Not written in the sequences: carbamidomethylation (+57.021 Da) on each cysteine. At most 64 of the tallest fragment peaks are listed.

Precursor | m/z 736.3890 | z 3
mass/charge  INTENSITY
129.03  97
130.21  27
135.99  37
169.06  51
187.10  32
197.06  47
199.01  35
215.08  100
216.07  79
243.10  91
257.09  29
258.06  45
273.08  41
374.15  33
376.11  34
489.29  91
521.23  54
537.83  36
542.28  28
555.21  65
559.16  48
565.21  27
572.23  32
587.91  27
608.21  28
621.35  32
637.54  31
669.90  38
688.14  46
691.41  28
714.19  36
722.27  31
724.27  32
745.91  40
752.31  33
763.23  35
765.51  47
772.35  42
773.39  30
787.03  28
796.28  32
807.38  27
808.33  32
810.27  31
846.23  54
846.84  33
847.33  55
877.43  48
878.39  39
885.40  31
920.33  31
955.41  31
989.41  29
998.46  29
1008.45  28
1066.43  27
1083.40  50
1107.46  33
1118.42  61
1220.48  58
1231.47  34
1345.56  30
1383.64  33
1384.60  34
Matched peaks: {"y1-H2O": 129.03, "imm. Y": 135.99, "a2": 215.08, "b2": 243.10, "y2-H2O": 257.09, "y3": 376.11, "y4": 489.29, "y9++": 542.28, "y14+++": 565.21, "y15-H2O+++ or y5": 587.91, "b12-H2O++": 691.41, "b8-NH3": 807.38, "y7": 808.33, "b14++": 810.27, "y14++": 847.33, "y8": 955.41, "y9-NH3": 1066.43, "y9": 1083.40, "y10": 1220.48, "y11": 1383.64, "y11 M+1": 1384.60}
Potential peptides:
  LEANSPVIYHQFGYVLTQK (confident, 99%)
Explained intensity: 37% | Backbone bonds with an ion: 10 of 18 | Organism: Trichodesmium erythraeum | Observed mass: 2206.145 Da | Residues whose order the peaks leave open: L1-E2, A3-S5, P6-I8, G13-Y14, T17-K19

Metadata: Sample origin: Trichodesmium erythraeum IMS101. Conditions of this sample: strain: IMS101. For digestion, trypsin was used. The measurements were made on Orbitrap Fusion. Fragments were measured at unit resolution, so match them within 0.5 m/z.